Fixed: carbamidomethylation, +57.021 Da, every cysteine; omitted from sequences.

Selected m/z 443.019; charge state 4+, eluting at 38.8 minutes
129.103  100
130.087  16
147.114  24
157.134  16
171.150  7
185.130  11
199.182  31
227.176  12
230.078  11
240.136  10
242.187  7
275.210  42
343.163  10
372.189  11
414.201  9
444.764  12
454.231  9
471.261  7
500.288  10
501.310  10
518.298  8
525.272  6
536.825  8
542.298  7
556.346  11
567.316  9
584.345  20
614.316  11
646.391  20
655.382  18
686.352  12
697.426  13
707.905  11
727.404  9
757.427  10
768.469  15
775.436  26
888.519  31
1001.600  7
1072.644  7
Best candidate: ILKDNLAILEKQDKK
Confidence: 99%
Monoisotopic mass: 1768.0458 Da
Explained intensity: 86%
Cleavages seen: 11 of 14
Protein: Calcium-binding protein 39-like (CAB39L, Q9H9S4)
Organism: Homo sapiens
Observed mass: 1768.047 Da
Order not shown by the fragments: D4-N5, Q12-D13
Identified fragments: y1-H2O 129.103; y1-NH3 130.087; y1 147.114; internal-LA-CO 157.134; internal-LA 185.130; a2 199.182; b2 227.176; internal-DN 230.078; internal-LK 242.187; y2 275.210; internal-DNL 343.163; internal-KQD 372.189; internal-DNLA 414.201; y7^2+ 444.764; internal-LKDN 471.261; y4-H2O 500.288; y8^2+ 501.310; y4 518.298; y9^2+ 536.825; a5 556.346; b5-NH3 567.316; b5 584.345; y5 646.391; b6 697.426; y12^2+ 707.905; y6-H2O 757.427; b7 768.469; y6 775.436; y7 888.519; y8 1001.600; y9 1072.644

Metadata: Sample source (organism): Homo sapiens. The proteins had been digested by trypsin. MS2 fragmentation method: HCD.